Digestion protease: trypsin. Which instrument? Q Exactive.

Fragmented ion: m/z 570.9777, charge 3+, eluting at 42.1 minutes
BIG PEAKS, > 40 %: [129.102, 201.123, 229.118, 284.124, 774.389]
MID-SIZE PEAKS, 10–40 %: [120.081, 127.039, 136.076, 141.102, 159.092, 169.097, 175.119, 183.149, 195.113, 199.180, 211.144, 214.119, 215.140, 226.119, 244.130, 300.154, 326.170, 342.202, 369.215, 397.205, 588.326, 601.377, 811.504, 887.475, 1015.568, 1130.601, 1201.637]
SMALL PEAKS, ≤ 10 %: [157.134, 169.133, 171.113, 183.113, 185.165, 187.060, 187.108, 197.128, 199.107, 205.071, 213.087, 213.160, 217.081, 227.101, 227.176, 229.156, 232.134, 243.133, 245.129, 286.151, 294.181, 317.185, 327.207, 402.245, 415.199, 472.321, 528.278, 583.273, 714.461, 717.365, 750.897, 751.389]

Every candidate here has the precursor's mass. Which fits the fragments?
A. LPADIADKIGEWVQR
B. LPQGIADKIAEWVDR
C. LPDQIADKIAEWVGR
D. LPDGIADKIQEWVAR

A, that is, LPADIADKIGEWVQR. b and y ions with a match: 12 for A, 4 for B, 5 for C and 4 for D.

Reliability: almost certain, 99%
Identified fragments: 774.389 y6, 284.124 int. PAD, 887.475 y7, 183.149 a2, 588.326 y4, 175.119 y1, 211.144 b2, 300.154 int. ADI, 369.215 a4, 397.205 b4, 159.092 immonium W, 1015.568 y8, 1130.601 y9, 1201.637 y10, 402.245 y3, 717.365 y5, 583.273 int. PADIAD, 286.151 y2-NH3, 415.199 int. EWV, 750.897 y13++